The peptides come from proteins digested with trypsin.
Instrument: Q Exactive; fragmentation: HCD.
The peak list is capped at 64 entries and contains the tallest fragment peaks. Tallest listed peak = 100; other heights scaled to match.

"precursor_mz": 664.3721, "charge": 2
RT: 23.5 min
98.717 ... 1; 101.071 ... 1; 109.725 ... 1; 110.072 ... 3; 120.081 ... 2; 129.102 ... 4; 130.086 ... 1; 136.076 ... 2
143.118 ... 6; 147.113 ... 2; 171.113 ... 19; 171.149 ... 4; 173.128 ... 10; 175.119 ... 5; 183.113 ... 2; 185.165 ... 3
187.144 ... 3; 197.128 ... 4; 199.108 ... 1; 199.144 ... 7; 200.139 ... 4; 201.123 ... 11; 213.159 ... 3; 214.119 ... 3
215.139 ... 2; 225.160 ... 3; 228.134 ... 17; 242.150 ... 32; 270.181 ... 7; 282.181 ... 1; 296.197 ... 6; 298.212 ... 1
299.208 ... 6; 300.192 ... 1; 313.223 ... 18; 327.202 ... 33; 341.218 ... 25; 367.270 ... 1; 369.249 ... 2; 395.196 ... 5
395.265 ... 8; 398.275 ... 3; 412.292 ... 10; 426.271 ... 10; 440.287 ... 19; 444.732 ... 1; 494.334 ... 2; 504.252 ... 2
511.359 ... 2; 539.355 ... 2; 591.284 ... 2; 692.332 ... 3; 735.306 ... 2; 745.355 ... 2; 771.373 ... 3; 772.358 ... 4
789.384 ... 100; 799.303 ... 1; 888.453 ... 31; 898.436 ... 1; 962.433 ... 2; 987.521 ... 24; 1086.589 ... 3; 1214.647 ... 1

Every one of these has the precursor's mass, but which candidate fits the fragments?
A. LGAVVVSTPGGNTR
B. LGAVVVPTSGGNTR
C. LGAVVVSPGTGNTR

Choose B, LGAVVVPTSGGNTR.

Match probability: 0.99
Fragment matches: {"789.38": "y8", "327.20": "GAVV internal", "242.15": "b3", "888.45": "y9", "341.22": "b4", "987.52": "y10", "171.11": "b2", "440.29": "b5", "313.22": "a4", "228.13": "GAV internal", "412.29": "a5", "395.27": "VVVP internal", "199.14": "VV internal", "270.18": "AVV internal", "296.20": "VVP internal", "143.12": "a2", "175.12": "y1", "395.20": "y8^2", "772.36": "y8-17", "171.15": "VV-28 internal", "197.13": "VP internal", "771.37": "y8-18", "692.33": "y7", "1086.59": "y11", "591.28": "y6", "369.25": "AVVV internal", "539.36": "b6", "511.36": "a6", "504.25": "y5", "1214.65": "y13", "199.11": "PT internal", "444.73": "y9^2", "298.21": "VVV internal"}